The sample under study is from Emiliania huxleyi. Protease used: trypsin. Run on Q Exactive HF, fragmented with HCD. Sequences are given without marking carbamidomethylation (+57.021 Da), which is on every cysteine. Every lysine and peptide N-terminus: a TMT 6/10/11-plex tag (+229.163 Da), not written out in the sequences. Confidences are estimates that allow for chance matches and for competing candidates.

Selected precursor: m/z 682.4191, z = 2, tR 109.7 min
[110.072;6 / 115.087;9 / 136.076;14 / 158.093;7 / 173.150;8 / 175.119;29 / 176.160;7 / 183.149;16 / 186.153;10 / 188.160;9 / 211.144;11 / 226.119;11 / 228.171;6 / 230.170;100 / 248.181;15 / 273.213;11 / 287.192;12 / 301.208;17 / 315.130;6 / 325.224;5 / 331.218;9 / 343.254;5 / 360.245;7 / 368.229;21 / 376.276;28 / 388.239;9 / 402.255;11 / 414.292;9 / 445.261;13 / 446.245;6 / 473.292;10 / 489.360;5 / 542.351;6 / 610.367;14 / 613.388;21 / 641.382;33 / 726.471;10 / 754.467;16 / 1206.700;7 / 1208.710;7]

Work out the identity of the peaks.
158.09 = y1-NH3+; 175.12 = y1+; 230.17 = whole tag; 287.19 = b1+; 360.25 = a2+; 368.23 = y3-NH3+; 388.24 = b2+; 445.26 = b3+; 610.37 = y5+; 613.39 = a5+; 641.38 = b5+; 726.47 = a6+; 754.47 = b6+

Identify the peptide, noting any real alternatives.
1. GTGPVIPQPLR, 99%

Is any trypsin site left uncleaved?
Zero.